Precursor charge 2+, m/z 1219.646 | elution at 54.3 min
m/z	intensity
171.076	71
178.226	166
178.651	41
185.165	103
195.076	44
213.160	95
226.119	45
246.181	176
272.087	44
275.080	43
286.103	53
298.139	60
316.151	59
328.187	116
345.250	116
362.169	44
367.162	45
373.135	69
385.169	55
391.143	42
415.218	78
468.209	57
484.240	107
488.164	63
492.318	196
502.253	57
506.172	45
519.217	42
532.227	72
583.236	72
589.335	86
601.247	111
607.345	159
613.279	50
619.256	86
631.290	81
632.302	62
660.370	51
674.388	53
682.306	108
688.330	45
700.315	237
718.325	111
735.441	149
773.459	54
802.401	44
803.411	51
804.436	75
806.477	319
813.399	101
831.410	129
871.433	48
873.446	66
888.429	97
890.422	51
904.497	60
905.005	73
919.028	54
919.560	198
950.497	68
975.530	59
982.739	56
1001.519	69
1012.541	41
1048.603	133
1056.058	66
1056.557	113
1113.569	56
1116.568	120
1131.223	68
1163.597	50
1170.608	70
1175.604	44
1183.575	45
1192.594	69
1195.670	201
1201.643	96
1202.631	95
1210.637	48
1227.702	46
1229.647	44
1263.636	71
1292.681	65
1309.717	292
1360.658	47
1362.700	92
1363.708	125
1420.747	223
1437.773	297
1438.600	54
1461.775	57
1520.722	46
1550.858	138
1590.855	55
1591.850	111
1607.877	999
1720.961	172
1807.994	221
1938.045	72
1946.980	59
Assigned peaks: 246.181 y2 | 345.250 y3 | 492.318 y4 | 607.345 y5 | 735.441 y6 | 806.477 y7 | 919.560 y8 | 1048.603 y9 | 1195.670 y10 | 1309.717 y11 | 1437.773 y12 | 1550.858 y13 | 1607.877 y14 | 804.436 y14(2+) | 1720.961 y15 | 1807.994 y16 | 904.497 y16(2+) | 1012.541 y18(2+) | 1056.058 y19(2+) | 1113.569 y20(2+) | 213.160 b2 | 328.187 b3 | 415.218 b4 | 502.253 b5 | 631.290 b6 | 718.325 b7 | 831.410 b8 | 888.429 b9 | 1001.519 b10 | 1946.980 b18 | 589.335 y5-H2O | 1292.681 y11-NH3 | 1420.747 y12-NH3 | 1590.855 y14-NH3 | 484.240 b5-H2O | 613.279 b6-H2O | 700.315 b7-H2O | 813.399 b8-H2O | 185.165 a2 | 803.411 a8 | 1210.637 p-H2O(2+) | 298.139 int LDS-H2O | 316.151 int LDS | 362.169 int DFV | 391.143 int SSES | 519.217 int QNFE | 905.005 y16(2+)+i | 1056.557 y19(2+)+i
Candidate peptides: {"VLDSSESIGLQNFEIAKDFVVK": 0.99}
Modified residues: none; Calculated mass: 2437.2741 Da; Share of listed intensity explained: 66%; Cleavages seen: 19 of 21; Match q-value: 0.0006; From protein: Collagen alpha-1(VI) chain (COL6A1, P12109); Organism: Homo sapiens; Termini: one end was not made by the enzyme

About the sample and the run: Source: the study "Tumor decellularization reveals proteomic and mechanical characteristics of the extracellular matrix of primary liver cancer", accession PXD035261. The sample originates from Homo sapiens. Digestion of the proteins employed trypsin. Measured on Orbitrap Fusion Lumos (HCD).